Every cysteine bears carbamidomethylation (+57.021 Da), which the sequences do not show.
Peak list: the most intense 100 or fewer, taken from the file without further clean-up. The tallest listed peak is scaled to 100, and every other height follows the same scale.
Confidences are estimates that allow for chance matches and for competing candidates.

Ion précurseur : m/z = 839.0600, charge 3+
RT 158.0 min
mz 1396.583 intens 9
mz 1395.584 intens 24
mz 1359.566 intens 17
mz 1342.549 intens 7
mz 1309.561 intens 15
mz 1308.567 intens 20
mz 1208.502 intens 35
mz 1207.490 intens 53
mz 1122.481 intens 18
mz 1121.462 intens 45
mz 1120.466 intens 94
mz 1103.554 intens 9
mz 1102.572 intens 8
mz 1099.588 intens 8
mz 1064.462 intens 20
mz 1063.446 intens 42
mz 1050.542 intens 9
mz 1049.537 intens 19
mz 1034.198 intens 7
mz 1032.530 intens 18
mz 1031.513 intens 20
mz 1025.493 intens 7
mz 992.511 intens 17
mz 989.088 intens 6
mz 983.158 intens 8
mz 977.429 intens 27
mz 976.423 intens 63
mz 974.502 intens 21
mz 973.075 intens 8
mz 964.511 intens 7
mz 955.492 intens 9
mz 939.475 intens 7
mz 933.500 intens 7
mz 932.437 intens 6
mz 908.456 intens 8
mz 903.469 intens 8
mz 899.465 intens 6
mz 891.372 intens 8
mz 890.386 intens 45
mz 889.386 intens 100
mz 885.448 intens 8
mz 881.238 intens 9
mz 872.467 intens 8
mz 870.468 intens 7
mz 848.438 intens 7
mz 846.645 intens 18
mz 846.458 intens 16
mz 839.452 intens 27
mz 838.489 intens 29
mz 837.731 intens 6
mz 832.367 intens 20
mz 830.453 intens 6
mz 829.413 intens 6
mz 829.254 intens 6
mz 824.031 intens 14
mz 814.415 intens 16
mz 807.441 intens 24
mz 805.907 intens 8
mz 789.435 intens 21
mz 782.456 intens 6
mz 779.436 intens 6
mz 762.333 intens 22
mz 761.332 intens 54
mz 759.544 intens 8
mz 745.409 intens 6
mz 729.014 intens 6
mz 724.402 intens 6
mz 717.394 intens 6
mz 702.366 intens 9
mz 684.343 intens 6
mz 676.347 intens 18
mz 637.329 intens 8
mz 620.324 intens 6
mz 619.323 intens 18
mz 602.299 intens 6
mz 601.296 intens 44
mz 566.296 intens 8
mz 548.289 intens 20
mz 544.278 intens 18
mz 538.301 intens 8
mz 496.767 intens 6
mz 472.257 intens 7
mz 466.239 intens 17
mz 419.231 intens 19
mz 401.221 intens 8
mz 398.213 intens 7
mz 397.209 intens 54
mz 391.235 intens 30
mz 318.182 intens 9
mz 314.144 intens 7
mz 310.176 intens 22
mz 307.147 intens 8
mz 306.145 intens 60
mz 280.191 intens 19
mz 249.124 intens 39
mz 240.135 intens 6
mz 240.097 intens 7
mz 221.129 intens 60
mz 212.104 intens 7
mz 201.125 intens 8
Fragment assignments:
- 310.18: y2 +YK
- 397.21: y3 +S
- 544.28: y4 +F
- 601.30: y5 +G
- 761.33: y6 +C
- 832.37: y7 +A
- 889.39: y8 +G
- 976.42: y9 +S
- 1063.45: y10 +S
- 1120.47: y11 +G
- 1207.49: y12 +S
- 1308.57: y13 +T
- 1395.58: y14 +S
- 249.12: b2 +TF
- 306.15: b3 +G
- 419.23: b4 +L
- 566.30: b5 +F
- 637.33: b6 +A
- 807.44: b8 +GL
- 992.51: b11 +GGA
- 1049.54: b12 +G
- 401.22: b4-H2O
- 548.29: b5-H2O
- 619.32: b6-H2O
- 676.35: b7-H2O
- 789.44: b8-H2O
- 846.46: b9-H2O
- 903.47: b10-H2O
- 974.50: b11-H2O
- 1031.51: b12-H2O
- 1102.57: b13-H2O
- 221.13: a2
- 391.24: a4
- 538.30: a5
- 318.18: int. FGL
- 307.15: b3 isotope
- 398.21: y3 isotope
- 602.30: y5 isotope
- 620.32: b6-H2O isotope
- 762.33: y6 isotope
- 890.39: y8 isotope
- 977.43: y9 isotope
- 1050.54: b12 isotope
- 1121.46: y11 isotope
- 1208.50: y12 isotope
- 1309.56: y13 isotope
- 1396.58: y14 isotope
Peptide: TFGLFAGLGGAGASTSGSSGACGFSYK (99%)
Modified residues: only the fixed ones | Theoretical neutral mass: 2514.1485 Da | Matched intensity: 72% | Backbone bonds with an ion: 21 of 26 | Taxon: Homo sapiens | Precursor neutral mass: 2514.158 Da

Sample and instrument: The sample comes from Homo sapiens. Sample conditions: material: glioblastoma cell line cells. Dissociation method: HCD.